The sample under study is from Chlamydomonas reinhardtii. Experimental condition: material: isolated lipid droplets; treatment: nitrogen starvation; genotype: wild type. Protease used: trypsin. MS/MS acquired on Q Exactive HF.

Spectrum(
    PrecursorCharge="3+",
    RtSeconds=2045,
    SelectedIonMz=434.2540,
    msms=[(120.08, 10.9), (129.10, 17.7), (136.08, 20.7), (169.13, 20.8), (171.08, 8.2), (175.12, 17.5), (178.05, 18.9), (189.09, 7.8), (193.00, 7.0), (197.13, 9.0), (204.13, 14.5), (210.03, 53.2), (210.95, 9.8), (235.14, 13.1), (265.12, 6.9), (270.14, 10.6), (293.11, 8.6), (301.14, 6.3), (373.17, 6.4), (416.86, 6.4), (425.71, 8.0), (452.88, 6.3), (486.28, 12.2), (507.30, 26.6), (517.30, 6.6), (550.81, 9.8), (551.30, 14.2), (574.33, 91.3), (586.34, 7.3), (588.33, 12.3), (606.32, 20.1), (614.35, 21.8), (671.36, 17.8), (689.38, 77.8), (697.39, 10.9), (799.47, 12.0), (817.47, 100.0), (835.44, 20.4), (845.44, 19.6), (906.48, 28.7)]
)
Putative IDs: {"STVPVKTAEAIGK": 0.99}
Elemental formula: C57H101N15O19
Calculated mass: 1299.7398 Da
Explained intensity: 38%
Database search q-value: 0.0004
Residues whose order the peaks leave open: S1-T2, P4-V5, E9-I11, G12-K13
Peaks accounted for:
y8+ 817.47
y7+ 689.38
y10++ 507.30
y1-H2O+ 129.10
y2+ 204.13
y6+ 588.33
y8-H2O+ 799.47
b3-H2O+ 270.14
b2-H2O+ 171.08
b2+ 189.09
y5+ 517.30
int. TAEA 373.17